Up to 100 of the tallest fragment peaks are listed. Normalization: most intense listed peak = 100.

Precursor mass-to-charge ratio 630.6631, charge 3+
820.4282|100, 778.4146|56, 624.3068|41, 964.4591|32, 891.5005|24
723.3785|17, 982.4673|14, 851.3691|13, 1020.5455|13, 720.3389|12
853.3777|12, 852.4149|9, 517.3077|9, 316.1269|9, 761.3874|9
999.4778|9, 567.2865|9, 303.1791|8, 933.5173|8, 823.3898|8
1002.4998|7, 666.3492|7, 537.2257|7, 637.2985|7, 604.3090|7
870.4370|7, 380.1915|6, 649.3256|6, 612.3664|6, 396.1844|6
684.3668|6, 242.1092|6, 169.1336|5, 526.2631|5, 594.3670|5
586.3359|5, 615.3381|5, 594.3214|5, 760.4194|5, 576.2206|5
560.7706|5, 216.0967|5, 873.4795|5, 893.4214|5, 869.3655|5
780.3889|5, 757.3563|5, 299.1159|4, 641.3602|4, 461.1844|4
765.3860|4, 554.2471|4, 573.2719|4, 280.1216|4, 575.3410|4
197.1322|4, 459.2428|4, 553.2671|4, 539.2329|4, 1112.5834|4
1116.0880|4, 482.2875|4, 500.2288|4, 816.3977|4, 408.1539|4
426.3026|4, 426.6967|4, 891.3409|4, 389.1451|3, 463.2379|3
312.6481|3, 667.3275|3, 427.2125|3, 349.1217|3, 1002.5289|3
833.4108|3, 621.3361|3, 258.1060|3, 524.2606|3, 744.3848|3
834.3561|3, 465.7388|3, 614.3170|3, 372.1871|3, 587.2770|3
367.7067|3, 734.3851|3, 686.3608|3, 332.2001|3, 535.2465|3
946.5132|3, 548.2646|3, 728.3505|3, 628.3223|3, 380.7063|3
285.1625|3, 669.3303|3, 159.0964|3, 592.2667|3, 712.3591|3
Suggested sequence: LGNQGTLWELFNTLQR
How sure: 90%
Modifications: none
Matched intensity: 27%
Taxon: Rattus norvegicus
Observed mass: 1888.967 Da
Termini: one end was not made by the enzyme
Fragment matches:
mz,ion
778.41,y6
891.50,y7
982.47,b9-17
1020.55,y8
517.31,y4
761.39,y6-17
999.48,b9
303.18,y2
666.35,b7-18
870.44,b8
396.18,b4-17
684.37,b7
760.42,y6-18
873.48,y7-18
554.25,b6-17
553.27,b6-18
1112.58,b10
1002.53,y8-18
614.32,y5-17
380.71,y6-18^2

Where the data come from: The analysed material came from Rattus norvegicus. Digest: trypsin. The spectra were recorded on impact II.